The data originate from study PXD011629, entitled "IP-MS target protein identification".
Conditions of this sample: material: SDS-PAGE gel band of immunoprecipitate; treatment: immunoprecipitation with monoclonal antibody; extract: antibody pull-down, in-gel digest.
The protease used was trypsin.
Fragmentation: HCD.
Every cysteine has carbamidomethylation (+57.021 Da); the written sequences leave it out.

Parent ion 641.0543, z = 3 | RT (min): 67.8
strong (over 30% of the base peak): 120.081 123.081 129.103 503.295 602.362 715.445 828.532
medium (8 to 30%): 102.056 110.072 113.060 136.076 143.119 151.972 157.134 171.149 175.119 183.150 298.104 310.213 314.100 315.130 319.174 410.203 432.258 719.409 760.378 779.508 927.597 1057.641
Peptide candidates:
  QGELPLVKEVLLVALGSR: almost certain, 99%
Formula: C87H153N23O25
Error: +0.1 ppm
Matched intensity: 61%
Organism: Homo sapiens
Observed mass: 1920.141 Da
Residues the ladder does not order: Q1-E3, L4-E9, G16-S17
Peak annotations: 175.12 (y1); 319.17 (y3); 432.26 (y4); 503.30 (y5); 602.36 (y6); 715.45 (y7); 828.53 (y8); 927.60 (y9); 315.13 (b3); 298.10 (b3-NH3); 410.20 (b4-H2O); 719.41 (b7-H2O); 310.21 (int(PLV)); 102.06 (imm E)